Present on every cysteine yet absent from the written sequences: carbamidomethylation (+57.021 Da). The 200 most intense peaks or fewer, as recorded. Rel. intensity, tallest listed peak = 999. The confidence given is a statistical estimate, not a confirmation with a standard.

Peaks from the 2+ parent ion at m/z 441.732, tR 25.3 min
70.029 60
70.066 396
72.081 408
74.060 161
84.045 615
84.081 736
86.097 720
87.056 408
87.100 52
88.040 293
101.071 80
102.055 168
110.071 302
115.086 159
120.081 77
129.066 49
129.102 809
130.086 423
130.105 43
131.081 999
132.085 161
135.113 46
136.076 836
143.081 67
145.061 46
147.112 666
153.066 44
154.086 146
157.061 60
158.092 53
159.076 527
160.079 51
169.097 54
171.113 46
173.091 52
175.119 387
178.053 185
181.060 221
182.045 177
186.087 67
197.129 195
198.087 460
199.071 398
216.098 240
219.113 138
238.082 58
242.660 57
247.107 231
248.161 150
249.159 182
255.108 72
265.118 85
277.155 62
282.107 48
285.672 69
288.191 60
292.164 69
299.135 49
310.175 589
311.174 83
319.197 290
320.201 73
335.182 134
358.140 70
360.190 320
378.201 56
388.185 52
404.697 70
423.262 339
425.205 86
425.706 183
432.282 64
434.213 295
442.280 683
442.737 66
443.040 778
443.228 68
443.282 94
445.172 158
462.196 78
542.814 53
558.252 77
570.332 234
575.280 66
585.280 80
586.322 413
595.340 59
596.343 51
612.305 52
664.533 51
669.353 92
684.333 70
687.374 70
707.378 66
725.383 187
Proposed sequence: SAEYIATK (prob. 0.99)
Chemical formula: C39H63N9O14; Theoretical neutral mass: 881.4494 Da; Cleavages seen: 6 of 7; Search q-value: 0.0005; Source protein: Glutamate carboxypeptidase II (RAM_01235, A0A9R0NQG8); Protein positions: 60-67; Protein's organism: Amycolatopsis mediterranei; Neutral mass: 881.449 Da; Order not shown by the fragments: S1-A2
Fragment assignments:
T immonium 74.060
E-18 immonium 84.045
K-17 immonium 84.081
L/I immonium 86.097
L/I immonium M+1 87.100
E immonium 102.055
y1-18 129.102
y1-17 130.086
y1-18 M+1 130.105
a2 131.081
a2 M+1 132.085
Y immonium 136.076
y1 147.112
b2 159.076
b2 M+1 160.079
y2 248.161
y3 319.197
y3 M+1 320.201
y4 432.282
y5 595.340

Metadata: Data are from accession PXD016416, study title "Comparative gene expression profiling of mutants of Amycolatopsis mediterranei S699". The sample is from Amycolatopsis mediterranei S699. Recorded for this sample: material: cells. Peptides were produced with trypsin as the protease. The peptides were measured on Q Exactive.